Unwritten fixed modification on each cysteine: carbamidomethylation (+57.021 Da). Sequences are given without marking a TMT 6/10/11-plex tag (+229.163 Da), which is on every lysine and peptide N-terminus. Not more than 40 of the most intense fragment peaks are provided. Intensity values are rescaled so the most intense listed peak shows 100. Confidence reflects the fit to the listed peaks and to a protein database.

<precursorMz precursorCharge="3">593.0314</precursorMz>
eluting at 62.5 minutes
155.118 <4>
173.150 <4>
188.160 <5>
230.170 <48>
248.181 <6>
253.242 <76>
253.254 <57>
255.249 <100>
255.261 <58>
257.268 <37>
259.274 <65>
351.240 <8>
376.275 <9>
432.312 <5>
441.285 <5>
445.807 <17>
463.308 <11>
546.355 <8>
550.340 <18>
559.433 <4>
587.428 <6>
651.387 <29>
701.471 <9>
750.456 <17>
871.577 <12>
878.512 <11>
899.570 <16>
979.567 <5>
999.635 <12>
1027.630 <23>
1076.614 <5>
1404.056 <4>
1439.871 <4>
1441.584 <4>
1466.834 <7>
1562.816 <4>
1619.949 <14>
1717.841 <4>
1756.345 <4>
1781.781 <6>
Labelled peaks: 376.28 y1 +K | 463.31 y2 +S | 550.34 y3 +S | 651.39 y4 +T | 750.46 y5 +V | 878.51 y6 +Q | 979.57 y7 +T | 1076.61 y8 +P | 587.43 b1 +K | 701.47 b2 +N | 351.24 b2(2+) | 899.57 b4 +PT | 1027.63 b5 +Q | 441.29 b4-18(2+) | 559.43 a1 | 871.58 a4 | 999.64 a5 | 230.17 cleaved tag
First choice: KNPTQVTSSK
How sure: 0.99
Alternatives: n/a
Mass error: +0.6 ppm
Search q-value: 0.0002

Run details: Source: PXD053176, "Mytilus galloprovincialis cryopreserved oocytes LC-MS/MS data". The sample analysed here came from Mytilus galloprovincialis. Sample conditions: material: oocytes; multiplexed conditions: seawater control, DMSO 1.5 M, ethylene glycol 1.5 M, each cryoprotectant with flash freezing or monitored slow freezing; fraction: 7. Protease used: trypsin. Tandem mass spectra were obtained on LTQ Orbitrap Elite.